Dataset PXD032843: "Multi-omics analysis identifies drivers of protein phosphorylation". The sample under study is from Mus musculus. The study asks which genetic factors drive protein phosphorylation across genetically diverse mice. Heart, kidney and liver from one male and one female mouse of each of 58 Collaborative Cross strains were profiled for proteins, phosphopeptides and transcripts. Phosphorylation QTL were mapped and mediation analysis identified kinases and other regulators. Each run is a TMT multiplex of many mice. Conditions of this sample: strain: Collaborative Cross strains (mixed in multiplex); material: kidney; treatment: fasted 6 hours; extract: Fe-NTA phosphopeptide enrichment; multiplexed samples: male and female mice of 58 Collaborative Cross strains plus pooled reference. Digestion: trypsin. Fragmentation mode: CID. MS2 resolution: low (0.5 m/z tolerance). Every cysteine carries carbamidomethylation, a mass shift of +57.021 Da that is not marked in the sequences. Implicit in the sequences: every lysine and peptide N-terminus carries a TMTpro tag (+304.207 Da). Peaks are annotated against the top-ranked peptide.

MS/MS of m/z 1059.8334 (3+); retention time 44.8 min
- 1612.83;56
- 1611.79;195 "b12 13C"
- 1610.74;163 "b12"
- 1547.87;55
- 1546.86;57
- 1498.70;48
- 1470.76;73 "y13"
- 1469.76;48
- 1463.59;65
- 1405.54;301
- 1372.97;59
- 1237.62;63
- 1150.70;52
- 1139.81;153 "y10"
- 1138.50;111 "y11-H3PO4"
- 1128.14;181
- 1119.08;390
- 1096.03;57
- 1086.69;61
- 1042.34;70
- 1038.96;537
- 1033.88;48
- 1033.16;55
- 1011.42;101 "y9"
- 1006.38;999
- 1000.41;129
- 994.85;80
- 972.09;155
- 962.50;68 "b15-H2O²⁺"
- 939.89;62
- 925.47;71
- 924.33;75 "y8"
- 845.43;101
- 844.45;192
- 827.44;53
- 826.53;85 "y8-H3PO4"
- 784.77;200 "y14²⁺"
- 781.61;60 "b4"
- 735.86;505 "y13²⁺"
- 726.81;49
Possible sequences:
  M[+15.9949]EAEGSLNSEELPPHPQSPPPPPS[+79.9663]PR (prob. 50%)
  M[+15.9949]EAEGSLNSEELPPHPQS[+79.9663]PPPPPSPR (prob. 40%)
The doubt is over which residue is modified.
Protein: F-box only protein 50 (Nccrp1, G3X9C2); Protein's organism: Mus musculus